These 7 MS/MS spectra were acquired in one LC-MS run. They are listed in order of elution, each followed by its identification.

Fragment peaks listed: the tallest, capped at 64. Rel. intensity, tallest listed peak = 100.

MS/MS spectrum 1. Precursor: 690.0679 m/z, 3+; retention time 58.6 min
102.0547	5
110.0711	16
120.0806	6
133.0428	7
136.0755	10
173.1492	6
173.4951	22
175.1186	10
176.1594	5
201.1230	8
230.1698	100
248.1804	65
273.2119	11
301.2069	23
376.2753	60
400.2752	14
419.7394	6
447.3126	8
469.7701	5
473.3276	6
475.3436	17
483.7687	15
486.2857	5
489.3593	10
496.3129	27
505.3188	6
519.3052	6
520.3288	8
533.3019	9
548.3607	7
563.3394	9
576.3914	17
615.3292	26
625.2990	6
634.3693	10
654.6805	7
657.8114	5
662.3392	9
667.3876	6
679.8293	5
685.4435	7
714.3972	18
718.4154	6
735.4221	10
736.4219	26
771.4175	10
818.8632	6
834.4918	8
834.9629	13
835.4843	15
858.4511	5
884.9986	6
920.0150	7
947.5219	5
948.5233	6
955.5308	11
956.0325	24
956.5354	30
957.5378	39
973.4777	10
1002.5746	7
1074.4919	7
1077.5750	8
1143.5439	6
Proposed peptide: (tmt)-AVYATVQDK(tmt)EEK(tmt) (0.99)
Chemical formula: C84[13C]12H157N18[15N]3O28
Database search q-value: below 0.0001
Order not fixed by the main ion series: Q7-D8, K9-E10
Fragment annotation: imm. E at 102.0547, imm. Y at 136.0755, intact tag at 230.1698, a1 at 273.2119, b1 at 301.2069, y1 at 376.2753, b2 at 400.2752, y4++ at 496.3129, y2 at 505.3188, b3 at 563.3394, b4 at 634.3693, y7++ at 667.3876, b5 at 735.4221, b6 at 834.4918, y10++ at 834.9629, b8 at 1077.5750
Likely also present: (tmt)-AANEVGSDTC(cam)VC(cam)TVK(tmt) [z=3] - y2 at 475.3436, b3 at 486.2857, y3 at 576.3914, b4 at 615.3292, b5 at 714.3972, y4 at 736.4219, b6 at 771.4175, y5 at 835.4843, b7 at 858.4511, b8 at 973.4777

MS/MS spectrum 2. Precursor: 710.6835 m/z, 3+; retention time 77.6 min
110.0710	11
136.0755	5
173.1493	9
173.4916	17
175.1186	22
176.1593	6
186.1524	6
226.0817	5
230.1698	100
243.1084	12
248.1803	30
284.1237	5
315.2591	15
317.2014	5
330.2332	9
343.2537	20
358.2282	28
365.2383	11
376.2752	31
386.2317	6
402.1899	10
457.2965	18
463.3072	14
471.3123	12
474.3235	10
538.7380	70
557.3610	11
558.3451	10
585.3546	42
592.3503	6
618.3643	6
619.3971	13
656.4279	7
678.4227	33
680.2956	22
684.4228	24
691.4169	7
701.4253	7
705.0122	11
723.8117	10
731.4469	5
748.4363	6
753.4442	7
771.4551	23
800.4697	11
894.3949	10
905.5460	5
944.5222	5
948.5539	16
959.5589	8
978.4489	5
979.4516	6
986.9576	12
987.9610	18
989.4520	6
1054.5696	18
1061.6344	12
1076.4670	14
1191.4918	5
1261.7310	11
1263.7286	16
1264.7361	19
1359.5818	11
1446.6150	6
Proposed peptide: (tmt)-QVGAVSYVEC(cam)SSRSSER (0.90)
Chemical formula: C84[13C]4H145N26[15N]O32S
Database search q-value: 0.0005
Order not fixed by the main ion series: G3-A4, Y7-E16
Fragment annotation: imm. Y at 136.0755, y1 at 175.1186, intact tag at 230.1698, a1 at 330.2332, b1 at 358.2282, b2 at 457.2965, a4 at 557.3610, b4 at 585.3546, a5 at 656.4279, y11++ at 680.2956, b5 at 684.4228, prec-NH3+++ at 705.0122, y12++ at 723.8117, b6-H2O at 753.4442, b6 at 771.4551, y11 at 1359.5818, y12 at 1446.6150
Likely also present: (tmt)-QISLEGSVK(tmt) [z=2] - y1 at 376.2752, b2 at 471.3123, b3 at 558.3451, y4 at 619.3971, y5 at 748.4363, b5 at 800.4697, b7 at 944.5222, y7 at 948.5539, y8 at 1061.6344

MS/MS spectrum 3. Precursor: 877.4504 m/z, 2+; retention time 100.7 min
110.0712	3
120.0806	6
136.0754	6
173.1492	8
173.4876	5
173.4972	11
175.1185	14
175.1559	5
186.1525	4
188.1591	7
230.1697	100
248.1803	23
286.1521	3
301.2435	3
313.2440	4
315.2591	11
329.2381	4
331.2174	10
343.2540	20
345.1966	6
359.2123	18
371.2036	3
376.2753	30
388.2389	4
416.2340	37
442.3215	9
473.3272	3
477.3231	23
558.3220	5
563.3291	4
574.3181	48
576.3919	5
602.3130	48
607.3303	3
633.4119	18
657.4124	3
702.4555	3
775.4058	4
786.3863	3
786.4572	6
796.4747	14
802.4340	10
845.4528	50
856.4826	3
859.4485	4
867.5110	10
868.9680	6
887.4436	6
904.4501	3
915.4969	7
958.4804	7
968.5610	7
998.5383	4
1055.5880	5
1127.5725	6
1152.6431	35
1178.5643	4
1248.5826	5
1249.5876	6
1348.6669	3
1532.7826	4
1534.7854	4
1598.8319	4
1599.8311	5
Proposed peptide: (tmt)-LVSQEEM(ox)EFIQR (0.90)
Chemical formula: C73[13C]4H125N18[15N]O25S
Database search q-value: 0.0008
Order not fixed by the main ion series: S3-Q4, M7-E8, F9-Q11
Fragment annotation: imm. F at 120.0806, y1 at 175.1185, intact tag at 230.1697, y2-NH3 at 286.1521, a1 at 315.2591, b1 at 343.2540, b2 at 442.3215, y4 at 563.3291, b4 at 657.4124, y6-CH4SO at 775.4058, b5 at 786.4572, prec-CH4SO++ at 845.4528, y7-CH4SO at 904.4501, b6 at 915.4969, b7-CH4SO at 998.5383, b8-CH4SO at 1127.5725, y10-CH4SO at 1248.5826, y10-CH4SO isotope at 1249.5876
Likely also present: (tmt)-EGWPSTAYGVTK(tmt) [z=2] - y1 at 376.2753, b2 at 416.2340, y2 at 477.3231, y3 at 576.3919, b3 at 602.3130, y4 at 633.4119, y5 at 796.4747, y6 at 867.5110, b6 at 887.4436, b7 at 958.4804, y7 at 968.5610, y8 at 1055.5880, y9 at 1152.6431, b9 at 1178.5643

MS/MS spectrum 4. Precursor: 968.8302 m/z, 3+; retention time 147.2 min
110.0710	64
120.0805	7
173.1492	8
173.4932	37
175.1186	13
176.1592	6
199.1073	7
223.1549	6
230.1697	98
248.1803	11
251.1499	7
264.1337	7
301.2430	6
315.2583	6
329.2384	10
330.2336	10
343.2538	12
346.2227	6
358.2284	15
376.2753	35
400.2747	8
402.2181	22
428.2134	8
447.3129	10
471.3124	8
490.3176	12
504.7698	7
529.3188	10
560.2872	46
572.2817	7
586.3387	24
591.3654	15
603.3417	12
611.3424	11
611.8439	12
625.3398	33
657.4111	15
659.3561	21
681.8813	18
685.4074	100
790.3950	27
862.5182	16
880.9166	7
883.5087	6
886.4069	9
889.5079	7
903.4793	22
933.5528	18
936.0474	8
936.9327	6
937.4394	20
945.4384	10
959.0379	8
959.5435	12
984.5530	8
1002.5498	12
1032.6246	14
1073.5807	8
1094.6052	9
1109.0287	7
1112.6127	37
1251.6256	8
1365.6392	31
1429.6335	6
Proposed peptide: (tmt)-VAEGVPTTQHLLPGLM(ox)EGQEYSFR (0.99)
Chemical formula: C126[13C]4H203N32[15N]O40S
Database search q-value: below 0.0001
Order not fixed by the main ion series: P6-T7, P13-E17, G18-E20, Y21-F23
Fragment annotation: imm. H at 110.0710, imm. F at 120.0805, y1 at 175.1186, intact tag at 230.1697, a1 at 301.2430, b1 at 329.2384, b2 at 400.2747, int(PTTQ) at 428.2134, b3 at 529.3188, y4 at 572.2817, b4 at 586.3387, b10++ at 625.3398, a5 at 657.4111, b11++ at 681.8813, b5 at 685.4074, b7 at 883.5087, y7 at 886.4069, b8 at 984.5530, b9-H2O at 1094.6052, b9 at 1112.6127, y12-CH4SO at 1365.6392, y12 at 1429.6335
Likely also present: (tmt)-QSDVMIVAGTLTNK(tmt) [z=2] - y1 at 376.2753, y2 at 490.3176, b3 at 560.2872, y3 at 591.3654, b4 at 659.3561, b5 at 790.3950, y6 at 862.5182, b6 at 903.4793, y7 at 933.5528, b7 at 1002.5498, y8 at 1032.6246, b8 at 1073.5807

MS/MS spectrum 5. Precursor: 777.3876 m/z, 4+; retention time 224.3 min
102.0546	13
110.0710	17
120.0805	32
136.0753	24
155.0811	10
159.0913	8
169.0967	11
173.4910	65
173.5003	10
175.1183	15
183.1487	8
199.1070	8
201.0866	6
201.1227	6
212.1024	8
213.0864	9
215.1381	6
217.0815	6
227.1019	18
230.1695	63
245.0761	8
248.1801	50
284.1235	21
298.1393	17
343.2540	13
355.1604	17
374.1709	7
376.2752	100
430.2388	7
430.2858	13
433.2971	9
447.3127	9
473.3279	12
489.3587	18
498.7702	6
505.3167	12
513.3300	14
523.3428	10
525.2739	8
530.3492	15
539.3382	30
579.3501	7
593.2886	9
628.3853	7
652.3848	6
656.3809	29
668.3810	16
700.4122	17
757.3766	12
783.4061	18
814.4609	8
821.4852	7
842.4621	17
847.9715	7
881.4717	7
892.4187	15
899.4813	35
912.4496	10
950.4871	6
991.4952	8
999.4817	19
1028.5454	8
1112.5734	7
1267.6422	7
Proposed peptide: (tmt)-LSPEWGPAEAPEFPGEALSEDEYK(tmt) (0.99)
Chemical formula: C136[13C]8H210N28[15N]2O46
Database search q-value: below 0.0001
Order not fixed by the main ion series: P3-E4, P7-A10, P11-A17
Fragment annotation: imm. E at 102.0546, imm. F at 120.0805, imm. Y at 136.0753, imm. W at 159.0913, intact tag at 230.1695, int(PGE) at 284.1235, int(PAE) at 298.1393, b1 at 343.2540, int(GPAE) at 355.1604, int(PEF) at 374.1709, y1 at 376.2752, b2 at 430.2858, y2 at 539.3382, a4 at 628.3853, b4 at 656.3809, y3 at 668.3810, y4 at 783.4061, a5 at 814.4609, b5 at 842.4621, b6-H2O at 881.4717, b6 at 899.4813, y5 at 912.4496, y6 at 999.4817, y7 at 1112.5734, b10 at 1267.6422

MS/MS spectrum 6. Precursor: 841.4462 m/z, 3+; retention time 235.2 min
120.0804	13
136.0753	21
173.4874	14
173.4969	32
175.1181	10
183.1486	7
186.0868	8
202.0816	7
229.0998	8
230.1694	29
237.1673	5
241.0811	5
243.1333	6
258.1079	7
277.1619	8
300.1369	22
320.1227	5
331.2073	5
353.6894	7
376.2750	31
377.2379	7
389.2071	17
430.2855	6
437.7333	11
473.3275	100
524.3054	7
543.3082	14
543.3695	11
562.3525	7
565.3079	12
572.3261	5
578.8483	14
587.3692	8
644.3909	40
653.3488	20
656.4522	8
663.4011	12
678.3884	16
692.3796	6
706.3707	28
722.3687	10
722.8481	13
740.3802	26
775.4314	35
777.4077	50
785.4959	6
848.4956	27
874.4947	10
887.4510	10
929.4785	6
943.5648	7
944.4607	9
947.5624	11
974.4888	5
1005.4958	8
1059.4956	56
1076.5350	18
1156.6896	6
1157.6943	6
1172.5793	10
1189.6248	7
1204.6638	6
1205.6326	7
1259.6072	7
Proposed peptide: (tmt)-QGQYAPMAIEEQVAVIYAGVR (0.99)
Chemical formula: C110[13C]4H181N28[15N]O33S
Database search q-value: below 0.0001
Order not fixed by the main ion series: G2-Q3, P6-M7, E11-Q12, A14-V15, Y17-A18, G19-V20
Fragment annotation: imm. Y at 136.0753, y1 at 175.1181, intact tag at 230.1694, int(APM) at 300.1369, y3 at 331.2073, b3 at 543.3082, y5 at 565.3079, y6 at 678.3884, b4 at 706.3707, y20+++ at 722.3687, b5 at 777.4077, y8 at 848.4956, y9 at 947.5624, b7 at 1005.4958, b8 at 1076.5350, b9 at 1189.6248, y11 at 1204.6638

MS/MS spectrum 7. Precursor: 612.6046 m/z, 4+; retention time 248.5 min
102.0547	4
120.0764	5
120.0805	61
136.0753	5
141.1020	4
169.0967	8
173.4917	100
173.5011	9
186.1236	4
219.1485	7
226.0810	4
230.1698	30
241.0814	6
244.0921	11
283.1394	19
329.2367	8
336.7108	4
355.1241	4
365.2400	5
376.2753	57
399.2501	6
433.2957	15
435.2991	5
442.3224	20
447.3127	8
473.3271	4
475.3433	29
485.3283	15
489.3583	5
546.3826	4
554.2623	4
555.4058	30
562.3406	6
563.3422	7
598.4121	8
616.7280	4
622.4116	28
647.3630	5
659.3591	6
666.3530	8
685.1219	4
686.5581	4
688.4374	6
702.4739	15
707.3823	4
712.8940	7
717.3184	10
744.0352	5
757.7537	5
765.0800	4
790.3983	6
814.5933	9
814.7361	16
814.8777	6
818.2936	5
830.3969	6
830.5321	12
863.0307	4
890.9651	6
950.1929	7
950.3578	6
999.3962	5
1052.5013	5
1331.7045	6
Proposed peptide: (tmt)-VLIFQEENEIPANVFVK(tmt) (0.99)
Chemical formula: C109[13C]8H185N23[15N]2O31
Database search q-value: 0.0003
Order not fixed by the main ion series: E6-E9, I10-V14
Fragment annotation: imm. E at 102.0547, imm. F at 120.0805, intact tag at 230.1698, int(PAN) at 283.1394, b1 at 329.2367, y1 at 376.2753, b2 at 442.3224, y2 at 475.3433, b3 at 555.4058, y3 at 622.4116, b4 at 702.4739, b5 at 830.5321, b9 at 1331.7045

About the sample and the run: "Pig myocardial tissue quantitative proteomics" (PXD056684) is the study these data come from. The sample material stems from Sus scrofa domesticus. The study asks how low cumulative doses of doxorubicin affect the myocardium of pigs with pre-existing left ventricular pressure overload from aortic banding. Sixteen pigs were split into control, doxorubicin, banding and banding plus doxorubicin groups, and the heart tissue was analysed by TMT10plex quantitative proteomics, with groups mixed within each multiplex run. Sample details: strain: Large White; material: myocardial tissue. enzyme=trypsin. The instrument was Orbitrap Fusion, and the fragmentation method was HCD.